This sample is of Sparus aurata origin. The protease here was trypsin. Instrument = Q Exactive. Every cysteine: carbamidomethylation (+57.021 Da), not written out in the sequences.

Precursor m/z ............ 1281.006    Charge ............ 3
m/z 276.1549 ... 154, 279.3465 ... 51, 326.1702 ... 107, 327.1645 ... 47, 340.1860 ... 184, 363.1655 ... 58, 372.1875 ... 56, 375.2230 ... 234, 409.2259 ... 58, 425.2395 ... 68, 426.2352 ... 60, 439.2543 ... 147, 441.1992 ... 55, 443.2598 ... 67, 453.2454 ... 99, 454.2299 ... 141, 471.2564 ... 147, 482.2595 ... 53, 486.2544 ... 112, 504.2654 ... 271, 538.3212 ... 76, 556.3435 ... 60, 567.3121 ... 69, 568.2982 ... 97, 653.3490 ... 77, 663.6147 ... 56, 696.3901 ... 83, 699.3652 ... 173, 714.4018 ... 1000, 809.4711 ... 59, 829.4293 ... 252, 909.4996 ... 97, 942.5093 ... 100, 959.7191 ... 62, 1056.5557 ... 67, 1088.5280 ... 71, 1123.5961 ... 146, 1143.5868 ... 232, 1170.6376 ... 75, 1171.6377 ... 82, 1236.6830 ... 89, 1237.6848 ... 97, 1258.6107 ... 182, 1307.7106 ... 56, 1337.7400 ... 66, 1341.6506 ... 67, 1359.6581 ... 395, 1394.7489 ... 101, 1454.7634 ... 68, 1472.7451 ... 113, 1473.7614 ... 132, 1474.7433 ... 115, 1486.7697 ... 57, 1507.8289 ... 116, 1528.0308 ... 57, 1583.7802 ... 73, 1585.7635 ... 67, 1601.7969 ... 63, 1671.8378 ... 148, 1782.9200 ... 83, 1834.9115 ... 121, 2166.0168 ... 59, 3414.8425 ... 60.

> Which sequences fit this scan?
SLGNVIDPLDVITGISLEGLYAQLTDSNLDPIEVEK
Est. probability: 0.99

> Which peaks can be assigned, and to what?
y2 +EK (276.1549) | y3 +V (375.2230) | y4 +E (504.2654) | y6 +PI (714.4018) | y7 +D (829.4293) | y8 +L (942.5093) | y9 +N (1056.5557) | y10 +S (1143.5868) | y11 +D (1258.6107) | y12 +T (1359.6581) | y13 +L (1472.7451) | y15 +AQ (1671.8378) | y16 +Y (1834.9115) | b4 (372.1875) | b5 +V (471.2564) | b7 +ID (699.3652) | b9 +PL (909.4996) | b11 +DV (1123.5961) | b12 +I (1236.6830) | b13 +T (1337.7400) | b14 +G (1394.7489) | b15 +I (1507.8289) | y4-H2O (486.2544) | y6-H2O (696.3901) | y12-H2O (1341.6506) | y14-NH3 (1583.7802) | b5-H2O (453.2454) | b5-NH3 (454.2299) | b6-NH3 (567.3121) | a5 (443.2598) | internal IDP (326.1702) | internal PIE (340.1860) | internal YAQ (363.1655) | internal VIDP (425.2395) | internal IDPL (439.2543) | internal DPLD (441.1992) | internal PLDVI (538.3212) | internal PIEVE (568.2982) | b12 isotope (1237.6848)

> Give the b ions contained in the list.
b4, b5, b7, b9, b11, b12, b13, b14 and b15.